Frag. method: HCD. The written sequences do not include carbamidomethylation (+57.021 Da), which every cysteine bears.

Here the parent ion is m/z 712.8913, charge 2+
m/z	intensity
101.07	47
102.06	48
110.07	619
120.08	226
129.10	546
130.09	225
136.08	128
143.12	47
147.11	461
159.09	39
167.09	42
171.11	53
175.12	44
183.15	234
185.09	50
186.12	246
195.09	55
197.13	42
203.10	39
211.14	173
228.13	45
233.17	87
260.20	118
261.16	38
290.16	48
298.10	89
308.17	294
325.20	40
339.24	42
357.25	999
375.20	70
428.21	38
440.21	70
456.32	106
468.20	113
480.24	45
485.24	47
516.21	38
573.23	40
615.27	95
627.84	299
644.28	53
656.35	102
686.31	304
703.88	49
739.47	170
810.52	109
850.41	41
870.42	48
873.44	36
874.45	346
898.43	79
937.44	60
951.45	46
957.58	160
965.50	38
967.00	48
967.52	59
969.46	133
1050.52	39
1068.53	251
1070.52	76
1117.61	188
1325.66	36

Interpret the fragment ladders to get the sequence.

Neutral precursor mass: 1423.768 Da, from m/z 712.8913 at charge 2+.

y ions, from the C-terminus, starting at water plus a proton (19.018):
y1 147.11: +128.09 = K
y2 260.20: +113.09 = L/I
y3 357.25: +97.05 = P
y4 456.32: +99.07 = V
y ion 739.47: +283.15 = a gap that could be P + W
y ion 810.52: +71.05 = A
y ion 957.58: +147.06 = F
y ion 1117.61: +160.03 = C(+57.02)
Step from the last y ion to MH+: 307.17 = a gap (residues unknown)

Series: b; read from: N-terminus; start: a proton (1.007):
b2 171.11: +170.10 = a gap that could be A + V, or G + L/I
b3 308.17: +137.06 = H
b4 468.20: +160.03 = C(+57.02)
b5 615.27: +147.07 = F
b6 686.31: +71.04 = A
b ion 969.46: +283.15 = a gap that could be P + W
b ion 1068.53: +99.07 = V
Beyond the last b ion, up to the whole peptide (MH+, less water): 338.23 = a gap (residues unknown)

Reading, N- to C-terminus: [170.10]HCFA[283.15]VPLK (unresolved stretches are given as masses). L = Leu or Ile.

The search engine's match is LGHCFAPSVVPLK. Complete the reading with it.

LG accounts for the 170.10 gap (calc. 170.106).
PSV accounts for the 283.15 gap (calc. 283.153).
Peptide mass: 1423.765 Da (calculated).

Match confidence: firm, 99%
Explained peaks:
| m/z | ion |
|---|---|
| 110.07 | Imm-H |
| 120.08 | Imm-F |
| 129.10 | y1-H2O |
| 130.09 | y1-NH3 |
| 143.12 | a2 |
| 147.11 | y1 |
| 167.09 | GH-CO internal |
| 171.11 | b2 |
| 183.15 | PL-CO internal |
| 185.09 | PS internal |
| 195.09 | GH internal |
| 197.13 | VP internal |
| 211.14 | PL internal |
| 260.20 | y2 |
| 290.16 | b3-H2O |
| 298.10 | HC internal |
| 308.17 | b3 |
| 339.24 | y3-H2O |
| 357.25 | y3 |
| 440.21 | a4 |
| 456.32 | y4 |
| 468.20 | b4 |
| 485.24 | b9++ |
| 516.21 | HCFA internal |
| 615.27 | b5 |
| 627.84 | y11++ |
| 656.35 | y12++ |
| 686.31 | b6 |
| 739.47 | y7 |
| 810.52 | y8 |
| 951.45 | b9-H2O |
| 957.58 | y9 |
| 969.46 | b9 |
| 1050.52 | b10-H2O |
| 1068.53 | b10 |
| 1117.61 | y10 |